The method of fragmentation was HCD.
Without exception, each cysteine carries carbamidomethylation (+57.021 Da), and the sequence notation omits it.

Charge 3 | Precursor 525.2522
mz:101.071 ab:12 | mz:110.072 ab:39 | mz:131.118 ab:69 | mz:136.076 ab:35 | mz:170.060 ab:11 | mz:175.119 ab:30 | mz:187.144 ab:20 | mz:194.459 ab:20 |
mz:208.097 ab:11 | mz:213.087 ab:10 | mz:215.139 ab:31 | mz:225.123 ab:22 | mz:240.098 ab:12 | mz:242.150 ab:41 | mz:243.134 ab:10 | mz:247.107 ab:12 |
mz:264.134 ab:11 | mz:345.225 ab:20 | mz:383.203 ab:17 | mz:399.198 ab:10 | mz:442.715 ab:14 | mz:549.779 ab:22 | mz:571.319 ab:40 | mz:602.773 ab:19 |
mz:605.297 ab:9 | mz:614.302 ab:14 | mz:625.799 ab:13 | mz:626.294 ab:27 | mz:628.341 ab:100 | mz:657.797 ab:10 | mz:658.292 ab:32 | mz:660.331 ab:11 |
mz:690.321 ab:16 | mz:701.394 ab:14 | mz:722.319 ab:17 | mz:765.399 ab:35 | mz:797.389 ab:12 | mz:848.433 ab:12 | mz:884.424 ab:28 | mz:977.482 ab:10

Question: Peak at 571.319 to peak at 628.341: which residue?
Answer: Measured gap 57.022 versus residue mass 57.021: a match to glycine (G).

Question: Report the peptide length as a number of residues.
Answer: The peptide has 13 residues.

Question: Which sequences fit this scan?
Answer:
1. LQQYEM[Oxidation]HGPEGLR (confident, 99%)

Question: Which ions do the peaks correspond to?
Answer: y1 at 175.119, y3 at 345.225, y5 at 571.319, y6 at 628.341, y7 at 765.399, y7^2 at 383.203, y10^2 at 602.773, b2 at 242.150, y8-CH4SO at 848.433, y9-CH4SO at 977.482, y11-H2O^2 at 657.797, y11-NH3^2 at 658.292, y12-NH3^2 at 722.319, b2-NH3 at 225.123, Imm-Q at 101.071, Imm-H at 110.072, Imm-Y at 136.076

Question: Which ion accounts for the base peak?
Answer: m/z 628.341 = y6; the last 6 residues (GPEGLR), charge 1+.

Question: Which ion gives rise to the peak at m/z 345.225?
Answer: For m/z 345.225, the assignment is y3: the last 3 residues (GLR), charge 1+.

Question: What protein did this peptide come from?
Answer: Alpha-2-macroglobulin (A2M, P01023), residues 692 to 704.

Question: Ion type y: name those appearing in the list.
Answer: y1, y3, y5, y6, y7 and y10.